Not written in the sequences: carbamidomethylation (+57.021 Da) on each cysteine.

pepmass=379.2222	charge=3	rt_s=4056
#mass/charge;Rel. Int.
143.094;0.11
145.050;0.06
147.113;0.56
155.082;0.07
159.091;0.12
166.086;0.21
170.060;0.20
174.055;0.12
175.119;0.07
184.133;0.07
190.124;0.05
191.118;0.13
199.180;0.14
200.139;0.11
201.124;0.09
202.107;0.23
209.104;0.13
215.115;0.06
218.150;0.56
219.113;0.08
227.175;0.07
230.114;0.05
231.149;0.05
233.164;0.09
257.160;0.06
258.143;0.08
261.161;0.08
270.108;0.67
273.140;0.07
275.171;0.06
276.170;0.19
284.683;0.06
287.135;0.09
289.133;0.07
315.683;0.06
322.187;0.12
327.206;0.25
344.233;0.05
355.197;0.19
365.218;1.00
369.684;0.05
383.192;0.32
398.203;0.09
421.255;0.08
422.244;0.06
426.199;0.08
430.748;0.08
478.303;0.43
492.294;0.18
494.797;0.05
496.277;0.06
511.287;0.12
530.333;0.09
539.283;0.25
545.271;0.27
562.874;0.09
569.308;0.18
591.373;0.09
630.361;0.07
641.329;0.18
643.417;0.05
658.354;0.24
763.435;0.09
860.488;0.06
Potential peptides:
1. FKPGDLIFAK - 99%
Backbone bonds with an ion: 8 of 9; Organism: Homo sapiens; Observed mass: 1134.645 Da; Residues the ladder does not order: G4-D5
Labelled peaks: y3 at 365.22 | internal PGD at 270.11 | y1 at 147.11 | y2 at 218.15 | y4 at 478.30 | internal PGDL at 383.19 | b5 at 545.27 | b6 at 658.35 | b2 at 276.17 | b6-NH3 at 641.33 | y2-H2O at 200.14 | y7 at 763.44 | internal KPGD at 398.20 | y2-NH3 at 201.12 | y8^2+ at 430.75 | b5^2+ at 273.14 | a6 at 630.36 | y8 at 860.49 | internal PGDLI at 496.28 | y9^2+ at 494.80

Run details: Sample: Homo sapiens. Sample conditions: strain: NB4; material: cells; medium: RPMI-1640; method: label-free nanoLC-MS/MS, Q Exactive, Top10 HCD. Fragmentation was carried out by HCD.